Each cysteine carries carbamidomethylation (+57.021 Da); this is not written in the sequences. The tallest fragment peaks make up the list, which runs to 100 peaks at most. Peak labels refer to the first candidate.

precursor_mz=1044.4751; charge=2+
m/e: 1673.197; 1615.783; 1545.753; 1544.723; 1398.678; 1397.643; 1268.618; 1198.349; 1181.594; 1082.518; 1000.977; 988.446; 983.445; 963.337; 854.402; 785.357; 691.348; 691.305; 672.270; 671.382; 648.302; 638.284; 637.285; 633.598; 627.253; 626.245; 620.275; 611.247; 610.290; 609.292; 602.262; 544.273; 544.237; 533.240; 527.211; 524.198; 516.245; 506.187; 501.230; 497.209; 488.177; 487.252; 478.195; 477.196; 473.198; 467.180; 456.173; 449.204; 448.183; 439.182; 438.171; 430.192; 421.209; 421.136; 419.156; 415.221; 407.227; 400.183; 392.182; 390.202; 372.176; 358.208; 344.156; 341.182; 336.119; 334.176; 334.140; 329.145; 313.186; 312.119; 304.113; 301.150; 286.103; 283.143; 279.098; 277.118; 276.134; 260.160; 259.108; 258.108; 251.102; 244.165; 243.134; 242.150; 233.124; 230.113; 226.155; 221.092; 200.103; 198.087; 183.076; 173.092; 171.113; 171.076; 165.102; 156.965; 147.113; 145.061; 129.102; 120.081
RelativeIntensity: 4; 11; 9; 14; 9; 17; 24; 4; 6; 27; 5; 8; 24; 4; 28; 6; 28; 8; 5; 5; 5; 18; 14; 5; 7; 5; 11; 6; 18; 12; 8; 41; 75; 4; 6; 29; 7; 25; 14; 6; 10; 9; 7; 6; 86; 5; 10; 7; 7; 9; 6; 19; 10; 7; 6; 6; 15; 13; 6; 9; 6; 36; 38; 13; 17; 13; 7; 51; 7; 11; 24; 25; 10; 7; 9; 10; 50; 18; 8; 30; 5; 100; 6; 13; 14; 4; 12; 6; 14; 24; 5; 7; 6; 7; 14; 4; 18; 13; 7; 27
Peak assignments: 147.113 (y1); 244.165 (y2); 358.208 (y3); 487.252 (y4); 544.273 (y5); 691.348 (y6); 854.402 (y7); 983.445 (y8); 1082.518 (y9); 1181.594 (y10); 1268.618 (y11); 1544.723 (y13); 1615.783 (y14); 145.061 (b1); 344.156 (b3); 473.198 (b4); 544.237 (b5); 691.305 (b6); 129.102 (y1-18); 226.155 (y2-18); 341.182 (y3-17); 198.087 (b2-18); 456.173 (b4-17); 527.211 (b5-17); 988.446 (b9-18); 516.245 (a5); 200.103 (internal AQ); 230.113 (internal QE-28); 258.108 (internal QE); 259.108 (internal FE-18); 277.118 (internal FE); 329.145 (internal AQE); 334.140 (internal FGE); 392.182 (internal VEY); 400.183 (internal AQEA); 415.221 (internal ESVV); 448.183 (internal FGEN); 477.196 (internal EAFE); 120.081 (immonium F)
Possible sequences:
* [+43.0058]-TAQEAFESVVEYFGENPK	90%
Mods: carbamylation on the N-terminus | Calculated mass: 2086.9484 Da | Precursor mass error: -6.1 ppm | Organism: Homo sapiens | Observed mass: 2086.936 Da | Order taken from the database: A2-Q3

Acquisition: The sample comes from Homo sapiens. Recorded for this sample: clinical group: histologically normal; time: adult; material: monocytes; extract: basic reversed-phase peptide fractionation; method: basic reversed-phase fractionation, LTQ Orbitrap Elite; fraction: 14. Protein digestion was performed with trypsin. These are HCD spectra.